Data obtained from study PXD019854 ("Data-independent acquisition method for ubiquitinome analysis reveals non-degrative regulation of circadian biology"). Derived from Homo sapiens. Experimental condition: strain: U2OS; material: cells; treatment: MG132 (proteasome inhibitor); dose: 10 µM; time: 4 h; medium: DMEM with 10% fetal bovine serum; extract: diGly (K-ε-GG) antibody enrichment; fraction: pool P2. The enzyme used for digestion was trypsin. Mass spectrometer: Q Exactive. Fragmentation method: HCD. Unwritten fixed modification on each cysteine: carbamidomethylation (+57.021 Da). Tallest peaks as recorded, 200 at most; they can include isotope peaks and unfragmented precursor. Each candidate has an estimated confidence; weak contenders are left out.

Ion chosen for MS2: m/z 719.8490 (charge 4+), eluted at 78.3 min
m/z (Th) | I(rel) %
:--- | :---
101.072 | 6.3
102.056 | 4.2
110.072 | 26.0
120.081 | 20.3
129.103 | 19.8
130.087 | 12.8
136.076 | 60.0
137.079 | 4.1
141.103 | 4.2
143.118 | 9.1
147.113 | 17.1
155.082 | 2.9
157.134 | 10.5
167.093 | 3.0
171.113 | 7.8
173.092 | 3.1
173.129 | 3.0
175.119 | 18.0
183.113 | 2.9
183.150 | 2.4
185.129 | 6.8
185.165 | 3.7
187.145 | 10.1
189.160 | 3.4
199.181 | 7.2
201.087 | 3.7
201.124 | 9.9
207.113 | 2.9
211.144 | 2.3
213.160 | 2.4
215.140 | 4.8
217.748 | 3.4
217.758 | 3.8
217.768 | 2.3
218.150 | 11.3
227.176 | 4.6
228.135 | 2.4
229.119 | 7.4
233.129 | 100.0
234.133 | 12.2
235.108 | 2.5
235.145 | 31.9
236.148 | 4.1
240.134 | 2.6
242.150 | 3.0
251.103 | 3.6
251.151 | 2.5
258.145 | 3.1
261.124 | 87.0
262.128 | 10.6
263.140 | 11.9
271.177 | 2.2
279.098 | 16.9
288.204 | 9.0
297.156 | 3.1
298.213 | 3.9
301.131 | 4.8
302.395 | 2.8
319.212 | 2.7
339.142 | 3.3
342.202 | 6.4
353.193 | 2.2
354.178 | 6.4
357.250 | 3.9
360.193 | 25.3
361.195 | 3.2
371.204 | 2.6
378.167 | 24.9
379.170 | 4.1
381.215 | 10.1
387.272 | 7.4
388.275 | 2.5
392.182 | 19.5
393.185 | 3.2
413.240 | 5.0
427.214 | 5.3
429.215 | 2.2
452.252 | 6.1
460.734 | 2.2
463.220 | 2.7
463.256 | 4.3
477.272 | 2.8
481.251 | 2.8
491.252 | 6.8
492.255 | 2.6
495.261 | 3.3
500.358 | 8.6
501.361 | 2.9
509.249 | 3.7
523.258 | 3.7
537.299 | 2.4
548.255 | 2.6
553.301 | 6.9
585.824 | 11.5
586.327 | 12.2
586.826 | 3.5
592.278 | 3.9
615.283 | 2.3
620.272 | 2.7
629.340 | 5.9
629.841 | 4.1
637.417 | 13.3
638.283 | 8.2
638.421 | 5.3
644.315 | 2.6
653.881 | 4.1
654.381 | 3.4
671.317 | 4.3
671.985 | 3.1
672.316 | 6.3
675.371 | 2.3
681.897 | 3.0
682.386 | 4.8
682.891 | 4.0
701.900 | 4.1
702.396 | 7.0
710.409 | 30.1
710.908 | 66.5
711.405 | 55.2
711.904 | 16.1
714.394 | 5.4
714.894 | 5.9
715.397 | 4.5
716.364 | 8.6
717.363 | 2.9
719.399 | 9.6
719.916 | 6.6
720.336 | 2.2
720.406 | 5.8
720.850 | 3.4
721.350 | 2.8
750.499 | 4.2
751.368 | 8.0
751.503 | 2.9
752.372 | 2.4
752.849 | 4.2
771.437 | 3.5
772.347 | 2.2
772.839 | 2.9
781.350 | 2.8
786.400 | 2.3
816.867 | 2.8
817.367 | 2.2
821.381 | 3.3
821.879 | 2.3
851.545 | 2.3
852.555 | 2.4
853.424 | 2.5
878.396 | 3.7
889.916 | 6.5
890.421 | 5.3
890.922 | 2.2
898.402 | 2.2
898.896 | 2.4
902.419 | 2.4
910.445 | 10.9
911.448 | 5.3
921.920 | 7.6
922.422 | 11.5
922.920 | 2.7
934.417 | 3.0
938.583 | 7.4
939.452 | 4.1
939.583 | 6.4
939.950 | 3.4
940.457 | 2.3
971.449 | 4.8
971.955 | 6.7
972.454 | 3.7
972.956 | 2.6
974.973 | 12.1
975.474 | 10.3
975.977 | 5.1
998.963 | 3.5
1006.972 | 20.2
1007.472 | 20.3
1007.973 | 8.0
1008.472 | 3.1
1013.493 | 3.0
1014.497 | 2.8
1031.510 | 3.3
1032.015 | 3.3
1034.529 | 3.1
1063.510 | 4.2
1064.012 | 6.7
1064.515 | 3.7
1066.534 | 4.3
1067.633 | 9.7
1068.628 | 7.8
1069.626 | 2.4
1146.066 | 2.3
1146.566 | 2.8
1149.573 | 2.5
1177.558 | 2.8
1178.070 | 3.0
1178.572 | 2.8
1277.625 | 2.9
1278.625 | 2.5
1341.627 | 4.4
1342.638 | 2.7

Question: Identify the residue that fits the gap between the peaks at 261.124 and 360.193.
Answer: Between the peaks lies a gap of 99.069, matching valine (V), for which the residue mass is 99.068.

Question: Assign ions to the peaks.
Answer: 147.11 is y1 +K; 218.15 is y2 +A; 381.22 is y3 +Y; 452.25 is y4 +A; 553.30 is y5 +T; 716.36 is y6 +Y; 853.42 is y7 +H; 427.21 is y7++; 910.45 is y8 +G; 1066.53 is y10 +GV; 1341.63 is y13 +GAM[Oxidation]; 671.32 is y13++; 752.85 is y14++ +Y; 821.38 is y15++ +H; 878.40 is y16++ +N; 921.92 is y17++ +S; 971.45 is y18++ +V; 1006.97 is y19++ +A; 1063.51 is y20++ +I; 1177.56 is y22++ +DL; 261.12 is b2 +PY; 360.19 is b3 +V; 523.26 is b4 +Y; 638.28 is b5 +D; 751.37 is b6 +L; 129.10 is y1-H2O; 130.09 is y1-NH3; 201.12 is y2-NH3; 1149.57 is y11-CH4SO; 1277.63 is y13-CH4SO; 720.85 is y14-CH4SO++; 889.92 is y17-CH4SO++; 939.45 is y18-CH4SO++; 1031.51 is y20-CH4SO++; 620.27 is b5-H2O; 974.97 is b18-H2O++; 233.13 is a2; 495.26 is a4; 143.12 is internal AV-CO; 155.08 is internal TA-H2O; 157.13 is internal IA-CO; 171.11 is internal AV; 173.09 is internal TA; 185.13 is internal IA; 199.18 is internal LI-CO; 207.11 is internal AY-CO; 227.18 is internal LI; 229.12 is internal DL; 235.11 is internal AY; 235.15 is internal YV-CO; 240.13 is internal AVS-H2O; 251.10 is internal YD-CO; 258.15 is internal AVS; 263.14 is internal YV; 279.10 is internal YD; 298.21 is internal LIA; 301.13 is internal HY; 339.14 is internal SNH; 342.20 is internal DLI; 378.17 is internal VYD; 392.18 is internal YDL; 413.24 is internal DLIA; 491.25 is internal VYDL; 110.07 is imm. H; 136.08 is imm. Y; 137.08 is imm. Y isotope; 234.13 is a2 isotope; 236.15 is internal YV-CO isotope; 262.13 is b2 isotope; 361.20 is b3 isotope; 379.17 is internal VYD isotope; 393.19 is internal YDL isotope; 492.26 is internal VYDL isotope; 717.36 is y6 isotope; 721.35 is y14-CH4SO++ isotope; 752.37 is b6 isotope; 821.88 is y15++ isotope; 890.42 is y17-CH4SO++ isotope; 890.92 is y17-CH4SO++ 2nd isotope; 911.45 is y8 isotope; 922.42 is y17++ isotope; 922.92 is y17++ 2nd isotope; 939.95 is y18-CH4SO++ isotope; 940.46 is y18-CH4SO++ 2nd isotope; 971.96 is y18++ isotope; 972.45 is y18++ 2nd isotope; 972.96 is y18++ 3rd isotope; 975.47 is b18-H2O++ isotope; 975.98 is b18-H2O++ 2nd isotope; 1007.47 is y19++ isotope; 1007.97 is y19++ 2nd isotope; 1008.47 is y19++ 3rd isotope; 1032.02 is y20-CH4SO++ isotope; 1064.01 is y20++ isotope; 1064.52 is y20++ 2nd isotope; 1178.07 is y22++ isotope; 1178.57 is y22++ 2nd isotope; 1278.63 is y13-CH4SO isotope; 1342.64 is y13 isotope

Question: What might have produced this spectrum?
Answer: PYVYDLIAVSNHYGAM[Oxidation]GVGHYTAYAK
P(correct): 0.99